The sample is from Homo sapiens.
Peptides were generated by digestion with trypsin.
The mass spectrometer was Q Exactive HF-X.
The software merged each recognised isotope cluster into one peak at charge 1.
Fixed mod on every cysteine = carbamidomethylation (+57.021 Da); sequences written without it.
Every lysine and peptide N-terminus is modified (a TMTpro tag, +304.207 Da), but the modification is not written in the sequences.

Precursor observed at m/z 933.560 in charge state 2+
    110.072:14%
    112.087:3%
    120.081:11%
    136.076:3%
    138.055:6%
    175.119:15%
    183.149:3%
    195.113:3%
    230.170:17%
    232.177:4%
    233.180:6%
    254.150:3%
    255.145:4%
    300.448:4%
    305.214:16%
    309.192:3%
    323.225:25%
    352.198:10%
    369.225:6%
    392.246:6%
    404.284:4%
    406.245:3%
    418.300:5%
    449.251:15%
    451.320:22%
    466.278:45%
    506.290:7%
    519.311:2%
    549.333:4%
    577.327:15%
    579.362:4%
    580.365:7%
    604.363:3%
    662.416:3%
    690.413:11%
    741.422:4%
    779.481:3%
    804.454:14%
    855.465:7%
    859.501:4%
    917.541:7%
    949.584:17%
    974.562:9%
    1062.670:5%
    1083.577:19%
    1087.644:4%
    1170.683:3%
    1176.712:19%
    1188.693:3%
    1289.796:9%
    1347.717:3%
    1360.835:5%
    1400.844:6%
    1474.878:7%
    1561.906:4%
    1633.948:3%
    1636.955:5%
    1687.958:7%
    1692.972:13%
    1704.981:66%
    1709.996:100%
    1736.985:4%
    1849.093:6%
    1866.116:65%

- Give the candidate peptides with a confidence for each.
  SNAINIGLTVLPPPR [firm]

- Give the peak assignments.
  175.119 y1 +R
369.225 y3 +PP
466.278 y4 +P
579.362 y5 +L
779.481 y7 +TV
949.584 y9 +GL
1062.670 y10 +I
1176.712 y11 +N
1289.796 y12 +I
1360.835 y13 +A
1474.878 y14 +N
392.246 b1 +S
506.290 b2 +N
577.327 b3 +A
690.413 b4 +I
804.454 b5 +N
917.541 b6 +I
974.562 b7 +G
1087.644 b8 +L
1188.693 b9 +T
1400.844 b11 +VL
255.145 y2-NH3
352.198 y3-NH3
449.251 y4-NH3
1170.683 b9-H2O
549.333 a3
662.416 a4
1866.116 parent
112.087 imm R-NH3
305.214 whole tag

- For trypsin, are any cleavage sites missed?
  No missed sites.